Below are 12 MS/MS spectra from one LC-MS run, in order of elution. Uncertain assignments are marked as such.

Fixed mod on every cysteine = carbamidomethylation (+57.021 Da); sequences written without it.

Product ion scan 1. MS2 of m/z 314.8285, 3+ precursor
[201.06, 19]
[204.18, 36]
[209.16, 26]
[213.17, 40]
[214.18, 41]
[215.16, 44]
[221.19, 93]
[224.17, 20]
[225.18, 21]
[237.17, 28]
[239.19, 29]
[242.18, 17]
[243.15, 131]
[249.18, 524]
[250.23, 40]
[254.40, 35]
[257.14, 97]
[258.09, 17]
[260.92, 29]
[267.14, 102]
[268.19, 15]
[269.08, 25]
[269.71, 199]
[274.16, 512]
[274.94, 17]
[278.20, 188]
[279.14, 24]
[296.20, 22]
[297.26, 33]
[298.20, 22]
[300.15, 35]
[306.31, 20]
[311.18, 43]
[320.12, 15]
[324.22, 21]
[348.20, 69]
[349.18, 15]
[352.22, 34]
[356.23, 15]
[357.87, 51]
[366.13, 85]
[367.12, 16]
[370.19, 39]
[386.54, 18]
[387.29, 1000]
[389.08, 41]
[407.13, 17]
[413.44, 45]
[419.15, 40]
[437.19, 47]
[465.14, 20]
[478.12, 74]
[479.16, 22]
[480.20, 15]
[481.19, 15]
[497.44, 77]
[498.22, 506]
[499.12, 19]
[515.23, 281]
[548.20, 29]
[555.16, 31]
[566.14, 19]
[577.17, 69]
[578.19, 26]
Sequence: VEHVAEMK
How sure: 0.90
Precursor error: -0.4 ppm; Protein: Homoserine kinase (thrB, P04948); Residues: 240-247; Species: Bacillus subtilis; Precursor neutral mass: 941.464 Da
Peaks accounted for:
ion	m/z
y2	278.20
y4	478.12
y5	577.17
b3	366.13
b4	465.14
b3 iso1	367.12
y4 iso1	479.16
y5 iso1	578.19

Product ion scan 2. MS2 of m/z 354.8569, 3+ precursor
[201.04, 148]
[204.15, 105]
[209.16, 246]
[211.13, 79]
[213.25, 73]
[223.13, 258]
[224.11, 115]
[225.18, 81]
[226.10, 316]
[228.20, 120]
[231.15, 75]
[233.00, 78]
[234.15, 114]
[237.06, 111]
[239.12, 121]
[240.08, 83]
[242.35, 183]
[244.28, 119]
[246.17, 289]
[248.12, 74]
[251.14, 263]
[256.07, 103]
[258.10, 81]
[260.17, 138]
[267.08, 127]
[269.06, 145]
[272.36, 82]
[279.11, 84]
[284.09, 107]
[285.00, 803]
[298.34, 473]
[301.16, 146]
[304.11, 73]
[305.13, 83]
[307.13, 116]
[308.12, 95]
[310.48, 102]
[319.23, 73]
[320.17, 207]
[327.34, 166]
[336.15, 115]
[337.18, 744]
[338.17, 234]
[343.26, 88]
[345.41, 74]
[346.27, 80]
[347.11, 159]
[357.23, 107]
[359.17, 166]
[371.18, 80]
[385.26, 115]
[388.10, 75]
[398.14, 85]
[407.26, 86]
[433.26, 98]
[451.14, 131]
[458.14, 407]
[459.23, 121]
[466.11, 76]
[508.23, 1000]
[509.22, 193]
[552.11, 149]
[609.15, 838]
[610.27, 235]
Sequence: SYHSQLTVK
How sure: 0.65
Precursor neutral mass: 1061.549 Da
Peaks accounted for:
ion	m/z
y2	246.17
y3	347.11
b2	251.14
b3	388.10
b2-H2O	233.00
a2	223.13

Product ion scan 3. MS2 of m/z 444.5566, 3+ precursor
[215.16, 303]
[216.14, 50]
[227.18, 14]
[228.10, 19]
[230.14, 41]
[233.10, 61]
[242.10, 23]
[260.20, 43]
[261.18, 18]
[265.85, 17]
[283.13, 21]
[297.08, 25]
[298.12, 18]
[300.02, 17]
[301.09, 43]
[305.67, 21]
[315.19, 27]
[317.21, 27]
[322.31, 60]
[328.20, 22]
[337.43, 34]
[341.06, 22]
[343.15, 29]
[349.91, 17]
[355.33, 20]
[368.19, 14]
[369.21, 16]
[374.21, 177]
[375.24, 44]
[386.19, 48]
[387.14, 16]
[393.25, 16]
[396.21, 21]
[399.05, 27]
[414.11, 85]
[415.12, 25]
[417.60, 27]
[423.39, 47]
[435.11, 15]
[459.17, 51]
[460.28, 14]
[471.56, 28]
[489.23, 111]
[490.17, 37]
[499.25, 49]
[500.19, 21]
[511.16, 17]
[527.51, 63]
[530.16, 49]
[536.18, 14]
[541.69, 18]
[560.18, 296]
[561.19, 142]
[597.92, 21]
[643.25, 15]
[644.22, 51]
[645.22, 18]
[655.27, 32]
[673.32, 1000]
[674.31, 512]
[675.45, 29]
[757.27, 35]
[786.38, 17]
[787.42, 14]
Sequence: M(ox)LEGQLNAHFR
How sure: 0.90
Precursor error: +2.1 ppm; Protein: HTH-type transcriptional regulator TnrA (tnrA, Q45666); Residues: 96-106; Species: Bacillus subtilis; Precursor neutral mass: 1330.648 Da
Peaks accounted for:
ion	m/z
y3	459.17
y4	530.16
y5	644.22
y6	757.27
a2	233.10
y3 iso1	460.28
y5 iso1	645.22

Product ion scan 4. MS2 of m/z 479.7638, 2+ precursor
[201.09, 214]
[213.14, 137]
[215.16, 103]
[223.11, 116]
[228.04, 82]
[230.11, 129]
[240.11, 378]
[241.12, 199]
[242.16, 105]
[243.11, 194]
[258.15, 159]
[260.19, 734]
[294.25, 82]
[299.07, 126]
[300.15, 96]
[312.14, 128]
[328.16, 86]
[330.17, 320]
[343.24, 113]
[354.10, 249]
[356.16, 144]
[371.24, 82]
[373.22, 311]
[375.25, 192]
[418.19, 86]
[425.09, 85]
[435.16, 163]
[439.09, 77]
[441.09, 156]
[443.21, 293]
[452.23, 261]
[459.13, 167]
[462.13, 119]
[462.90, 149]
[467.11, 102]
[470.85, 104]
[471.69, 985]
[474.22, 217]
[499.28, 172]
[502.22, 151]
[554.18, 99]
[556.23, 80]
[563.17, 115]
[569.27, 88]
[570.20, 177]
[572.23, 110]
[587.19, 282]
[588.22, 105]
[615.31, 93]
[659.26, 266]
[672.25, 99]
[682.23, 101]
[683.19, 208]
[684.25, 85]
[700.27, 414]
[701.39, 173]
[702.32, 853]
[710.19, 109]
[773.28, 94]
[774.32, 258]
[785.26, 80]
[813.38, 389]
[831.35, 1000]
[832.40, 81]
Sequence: EQNLVDIK
How sure: 0.90
Other possibilities: IADAAGAEIK, probability 0.05
More than one sequence is compatible with the scan.
Precursor error: -0.1 ppm; Precursor neutral mass: 957.513 Da
Peaks accounted for under the best match:
ion	m/z
y2	260.19
y3	375.25
y4	474.22
y5++	294.25
y6	701.39
b2	258.15
y2-NH3	243.11
b2-H2O	240.11
b3-H2O	354.10
a2	230.11
prec-H2O++	470.85
prec-NH3++	471.69

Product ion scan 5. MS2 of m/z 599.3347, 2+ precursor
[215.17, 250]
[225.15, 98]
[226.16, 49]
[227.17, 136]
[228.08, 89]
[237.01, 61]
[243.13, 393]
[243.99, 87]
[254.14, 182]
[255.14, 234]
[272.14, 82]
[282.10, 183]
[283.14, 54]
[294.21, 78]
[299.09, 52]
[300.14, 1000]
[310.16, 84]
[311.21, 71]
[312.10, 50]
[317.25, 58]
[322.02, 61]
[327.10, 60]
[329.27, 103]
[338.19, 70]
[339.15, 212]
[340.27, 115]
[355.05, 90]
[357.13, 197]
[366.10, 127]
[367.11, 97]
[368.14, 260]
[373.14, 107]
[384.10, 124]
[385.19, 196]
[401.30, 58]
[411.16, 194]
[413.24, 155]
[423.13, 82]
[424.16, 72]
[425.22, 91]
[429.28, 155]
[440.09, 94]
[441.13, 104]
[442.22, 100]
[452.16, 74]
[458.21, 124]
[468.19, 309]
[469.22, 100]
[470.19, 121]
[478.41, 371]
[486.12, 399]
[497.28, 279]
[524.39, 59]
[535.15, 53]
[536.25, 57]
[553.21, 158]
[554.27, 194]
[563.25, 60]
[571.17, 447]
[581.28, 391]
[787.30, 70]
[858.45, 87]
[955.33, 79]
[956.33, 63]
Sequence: ELPALNLHYK
How sure: 0.95
Precursor error: -0.4 ppm; Protein: Plipastatin synthase subunit B (ppsB, P39846); Residues: 1205-1214; Species: Bacillus subtilis; Precursor neutral mass: 1196.655 Da
Peaks accounted for:
ion	m/z
y2	310.16
y6	787.30
y7	858.45
y8++	478.41
b2	243.13
b4	411.16
b5	524.39
y3-H2O	429.28
b2-H2O	225.15
b3-H2O	322.02
a2	215.17

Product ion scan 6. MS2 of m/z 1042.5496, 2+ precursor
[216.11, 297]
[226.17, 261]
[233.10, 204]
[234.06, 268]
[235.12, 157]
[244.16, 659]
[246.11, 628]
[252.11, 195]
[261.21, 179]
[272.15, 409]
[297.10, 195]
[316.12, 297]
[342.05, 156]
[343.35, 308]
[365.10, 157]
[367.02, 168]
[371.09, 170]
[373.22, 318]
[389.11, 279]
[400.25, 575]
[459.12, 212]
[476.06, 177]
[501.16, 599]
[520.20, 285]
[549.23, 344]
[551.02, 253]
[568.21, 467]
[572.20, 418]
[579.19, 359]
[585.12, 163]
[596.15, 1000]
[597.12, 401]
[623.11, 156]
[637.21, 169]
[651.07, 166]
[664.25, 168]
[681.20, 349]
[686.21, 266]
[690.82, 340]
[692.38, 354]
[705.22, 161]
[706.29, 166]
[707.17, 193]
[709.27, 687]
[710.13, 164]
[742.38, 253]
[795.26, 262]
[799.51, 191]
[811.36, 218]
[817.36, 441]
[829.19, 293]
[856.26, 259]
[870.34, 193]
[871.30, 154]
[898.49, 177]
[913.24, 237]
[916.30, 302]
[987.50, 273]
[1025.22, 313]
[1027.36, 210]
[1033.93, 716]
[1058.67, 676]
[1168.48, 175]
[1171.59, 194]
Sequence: NTENHIFGIAASSGIATGPVK
How sure: 0.90
Precursor error: +7.1 ppm; Protein: Uncharacterized phosphotransferase YvkC (yvkC, O34796); Residues: 721-741; Species: Bacillus subtilis; Precursor neutral mass: 2083.085 Da
Peaks accounted for:
ion	m/z
y2	246.11
y3	343.35
y4	400.25
y5	501.16
y6	572.20
y8	742.38
y9	829.19
y10	916.30
y11	987.50
y12	1058.67
y13	1171.59
y18++	870.34
b2	216.11
b4	459.12
b5	596.15
b6	709.27
b7	856.26
b8	913.24
b10++	549.23
b11	1168.48
y9-H2O	811.36
y10-H2O	898.49
b5-NH3	579.19
a5	568.21
b5 iso1	597.12
b6 iso1	710.13

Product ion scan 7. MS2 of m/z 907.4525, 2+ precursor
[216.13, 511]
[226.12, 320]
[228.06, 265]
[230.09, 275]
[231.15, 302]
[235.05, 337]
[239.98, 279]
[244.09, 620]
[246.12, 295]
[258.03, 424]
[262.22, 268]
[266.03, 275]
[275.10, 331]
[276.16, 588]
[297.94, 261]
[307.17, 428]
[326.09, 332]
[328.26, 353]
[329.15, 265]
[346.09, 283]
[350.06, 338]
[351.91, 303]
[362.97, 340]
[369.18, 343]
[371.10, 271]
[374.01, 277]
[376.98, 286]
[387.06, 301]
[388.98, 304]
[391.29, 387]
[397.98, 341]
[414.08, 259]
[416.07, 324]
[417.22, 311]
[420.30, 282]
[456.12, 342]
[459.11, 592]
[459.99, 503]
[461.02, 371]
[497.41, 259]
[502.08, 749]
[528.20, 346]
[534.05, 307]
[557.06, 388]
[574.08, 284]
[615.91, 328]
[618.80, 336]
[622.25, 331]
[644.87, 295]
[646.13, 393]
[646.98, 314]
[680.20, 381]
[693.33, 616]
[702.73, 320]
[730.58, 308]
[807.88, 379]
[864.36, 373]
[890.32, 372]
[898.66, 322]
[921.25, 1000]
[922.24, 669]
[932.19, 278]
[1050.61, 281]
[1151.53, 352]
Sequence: QDFSNATELADYLAKK
How sure: 0.98
Precursor error: +0.6 ppm; Protein: Argininosuccinate lyase (argH, O34858); Residues: 362-377; Species: Bacillus subtilis; Precursor neutral mass: 1812.890 Da
Peaks accounted for:
ion	m/z
y2	275.10
y3	346.09
y4	459.11
y5	622.25
y8	921.25
y9	1050.61
y10	1151.53
b2	244.09
b3-NH3	374.01
b5-H2O	574.08
b6-NH3	646.13
a2	216.13
a3	362.97
prec-H2O++	898.66
y8 iso1	922.24

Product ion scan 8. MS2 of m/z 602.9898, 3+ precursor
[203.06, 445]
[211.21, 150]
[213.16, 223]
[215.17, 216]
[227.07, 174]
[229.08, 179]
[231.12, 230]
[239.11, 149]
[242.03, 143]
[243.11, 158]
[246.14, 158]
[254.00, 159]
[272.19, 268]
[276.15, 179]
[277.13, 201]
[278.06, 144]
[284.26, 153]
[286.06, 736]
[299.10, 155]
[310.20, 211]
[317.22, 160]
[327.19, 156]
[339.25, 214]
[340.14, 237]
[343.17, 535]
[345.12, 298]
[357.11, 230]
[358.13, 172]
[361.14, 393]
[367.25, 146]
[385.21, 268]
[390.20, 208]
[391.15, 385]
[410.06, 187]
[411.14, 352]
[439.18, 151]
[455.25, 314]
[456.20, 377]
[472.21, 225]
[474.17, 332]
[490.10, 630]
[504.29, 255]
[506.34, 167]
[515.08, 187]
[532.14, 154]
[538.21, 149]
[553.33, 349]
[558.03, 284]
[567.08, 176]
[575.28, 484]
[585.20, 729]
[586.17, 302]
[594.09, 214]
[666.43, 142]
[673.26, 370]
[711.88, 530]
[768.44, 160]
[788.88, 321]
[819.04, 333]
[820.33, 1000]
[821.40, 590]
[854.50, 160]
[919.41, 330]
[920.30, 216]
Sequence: VMMAEHEIAEIPLPVK
How sure: 0.99
Precursor error: +3.1 ppm; Protein: Uncharacterized peptidase YgaJ (ygaJ, P71089); Residues: 212-227; Species: Bacillus subtilis; Precursor neutral mass: 1805.948 Da
Peaks accounted for:
ion	m/z
y2	246.14
y3	343.17
y4	456.20
y5	553.33
y6	666.43
y9++	490.10
y14++	788.88
y15++	854.50
b2	231.12
a2	203.06
y2-NH3 or y4++	229.08

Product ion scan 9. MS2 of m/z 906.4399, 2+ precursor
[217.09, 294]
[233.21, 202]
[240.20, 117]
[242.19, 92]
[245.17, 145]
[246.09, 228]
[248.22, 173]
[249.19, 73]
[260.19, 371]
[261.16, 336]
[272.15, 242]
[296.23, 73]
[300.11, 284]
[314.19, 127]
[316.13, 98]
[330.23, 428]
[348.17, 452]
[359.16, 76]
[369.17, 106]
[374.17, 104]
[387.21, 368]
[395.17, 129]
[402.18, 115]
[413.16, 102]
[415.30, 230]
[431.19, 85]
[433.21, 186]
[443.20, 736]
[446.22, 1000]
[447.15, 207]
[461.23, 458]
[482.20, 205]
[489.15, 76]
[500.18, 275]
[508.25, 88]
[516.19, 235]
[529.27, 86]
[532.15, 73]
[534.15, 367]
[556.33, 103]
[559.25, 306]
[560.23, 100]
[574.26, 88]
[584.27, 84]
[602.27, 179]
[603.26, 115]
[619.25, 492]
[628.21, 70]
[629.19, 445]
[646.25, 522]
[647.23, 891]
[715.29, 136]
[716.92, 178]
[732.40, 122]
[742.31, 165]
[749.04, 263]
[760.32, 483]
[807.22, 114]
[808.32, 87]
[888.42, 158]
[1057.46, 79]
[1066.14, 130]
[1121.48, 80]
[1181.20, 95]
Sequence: TDVPFMTHM(ox)LDLFTK
How sure: 0.70
Other possibilities: TDVPFM(ox)THMLDLFTK, probability 0.20
Too few site-determining ions to place the modification firmly.
Protein: Imidazoleglycerol-phosphate dehydratase (hisB, O34683); Residues: 31-45; Species: Bacillus subtilis; Precursor neutral mass: 1810.865 Da
Peaks accounted for under the best match:
ion	m/z
y2	248.22
y4	508.25
y9	1121.48
y12++	749.04
b2	217.09
b3	316.13
b4	413.16
a5	532.15
y3 or b4-H2O	395.17

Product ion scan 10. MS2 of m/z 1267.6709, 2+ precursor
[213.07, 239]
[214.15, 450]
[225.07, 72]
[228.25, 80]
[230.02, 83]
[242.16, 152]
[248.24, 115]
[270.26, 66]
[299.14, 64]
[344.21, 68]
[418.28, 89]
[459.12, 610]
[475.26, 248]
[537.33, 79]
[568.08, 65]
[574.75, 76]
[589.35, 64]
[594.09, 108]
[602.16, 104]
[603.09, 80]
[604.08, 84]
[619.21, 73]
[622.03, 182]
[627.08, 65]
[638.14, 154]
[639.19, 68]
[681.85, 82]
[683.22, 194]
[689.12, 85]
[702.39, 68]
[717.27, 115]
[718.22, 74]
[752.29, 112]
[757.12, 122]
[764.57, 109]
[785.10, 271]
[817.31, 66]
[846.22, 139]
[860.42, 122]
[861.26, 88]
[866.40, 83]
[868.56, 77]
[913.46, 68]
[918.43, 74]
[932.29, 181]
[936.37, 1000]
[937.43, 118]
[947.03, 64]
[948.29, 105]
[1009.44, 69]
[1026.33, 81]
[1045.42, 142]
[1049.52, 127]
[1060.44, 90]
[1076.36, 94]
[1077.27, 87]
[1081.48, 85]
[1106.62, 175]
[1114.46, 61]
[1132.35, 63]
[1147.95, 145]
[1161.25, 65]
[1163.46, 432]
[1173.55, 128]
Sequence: RLNGFETEEAIITAEQIPTVFR
How sure: 0.99
Precursor error: +3.8 ppm; Protein: Pyrrolidone-carboxylate peptidase (pcp, P28618); Residues: 27-48; Species: Bacillus subtilis; Precursor neutral mass: 2533.327 Da
Peaks accounted for:
ion	m/z
y5	619.21
y7	860.42
y9	1060.44
y11++	638.14
b2	270.26
b6	717.27
b9	1076.36
a2	242.16

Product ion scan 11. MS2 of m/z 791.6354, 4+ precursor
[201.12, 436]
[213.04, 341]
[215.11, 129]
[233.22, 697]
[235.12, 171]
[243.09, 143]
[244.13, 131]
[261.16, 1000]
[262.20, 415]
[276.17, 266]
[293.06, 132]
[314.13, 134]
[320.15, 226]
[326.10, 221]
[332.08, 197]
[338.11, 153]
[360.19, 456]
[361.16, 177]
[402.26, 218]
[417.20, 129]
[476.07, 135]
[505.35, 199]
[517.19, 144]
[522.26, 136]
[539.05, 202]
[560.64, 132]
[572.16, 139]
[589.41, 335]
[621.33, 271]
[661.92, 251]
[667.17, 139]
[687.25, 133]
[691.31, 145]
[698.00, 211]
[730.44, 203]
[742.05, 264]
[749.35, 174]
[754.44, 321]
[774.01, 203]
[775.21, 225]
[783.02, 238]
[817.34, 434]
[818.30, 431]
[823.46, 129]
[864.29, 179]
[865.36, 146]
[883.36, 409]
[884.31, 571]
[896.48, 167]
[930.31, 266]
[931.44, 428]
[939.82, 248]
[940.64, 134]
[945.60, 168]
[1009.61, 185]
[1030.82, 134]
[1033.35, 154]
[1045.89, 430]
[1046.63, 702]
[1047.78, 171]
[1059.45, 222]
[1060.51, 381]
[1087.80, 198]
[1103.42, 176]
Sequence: SSYIAYFQLPDIPEASLRENDYDTLDK
How sure: 0.90
Precursor error: +2.9 ppm; Protein: AB hydrolase superfamily protein YfhM (yfhM, O31581); Residues: 148-174; Species: Bacillus subtilis; Precursor neutral mass: 3162.512 Da
Peaks accounted for:
ion	m/z
y6	754.44
y15++	883.36
y15+++	589.41
y18++	1045.89
y18+++	698.00
b3	338.11
b5	522.26
b3-H2O	320.15

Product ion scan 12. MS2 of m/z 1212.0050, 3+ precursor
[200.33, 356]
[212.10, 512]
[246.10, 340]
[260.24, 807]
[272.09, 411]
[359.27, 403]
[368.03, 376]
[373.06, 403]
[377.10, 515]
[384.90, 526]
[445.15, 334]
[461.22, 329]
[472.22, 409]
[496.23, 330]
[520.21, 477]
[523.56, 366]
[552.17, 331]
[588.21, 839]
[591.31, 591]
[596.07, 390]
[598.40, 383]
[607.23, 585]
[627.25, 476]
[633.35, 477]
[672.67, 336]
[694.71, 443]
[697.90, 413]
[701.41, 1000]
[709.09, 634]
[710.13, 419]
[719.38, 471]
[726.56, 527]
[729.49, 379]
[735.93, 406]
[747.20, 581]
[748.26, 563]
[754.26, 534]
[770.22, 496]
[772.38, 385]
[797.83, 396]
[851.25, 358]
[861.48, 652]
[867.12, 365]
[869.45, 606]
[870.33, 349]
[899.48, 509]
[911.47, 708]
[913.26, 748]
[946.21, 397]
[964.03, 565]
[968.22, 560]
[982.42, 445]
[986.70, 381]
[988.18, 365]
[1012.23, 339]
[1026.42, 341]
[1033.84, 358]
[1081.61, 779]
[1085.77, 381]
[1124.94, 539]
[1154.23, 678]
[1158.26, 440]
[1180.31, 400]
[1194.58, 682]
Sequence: YAGLDKVNPSSVILSGVLLLEHLGWNEAADLVIK
How sure: 0.90
Precursor error: +3.1 ppm; Protein: Isocitrate dehydrogenase [NADP] (icd, P39126); Residues: 351-384; Species: Bacillus subtilis; Precursor neutral mass: 3632.993 Da
Peaks accounted for:
ion	m/z
y2	260.24
y3	359.27
y4	472.22
y7	729.49
b5	520.21
b8	861.48
b17++	851.25
b19++	964.03

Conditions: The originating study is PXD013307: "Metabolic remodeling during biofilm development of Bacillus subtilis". This sample is of Bacillus subtilis subsp. subtilis NCIB 3610 = ATCC 6051 = DSM 10 origin. Enzyme: trypsin. Fragmentation method: HCD. MS2 resolution: low (0.5 m/z tolerance).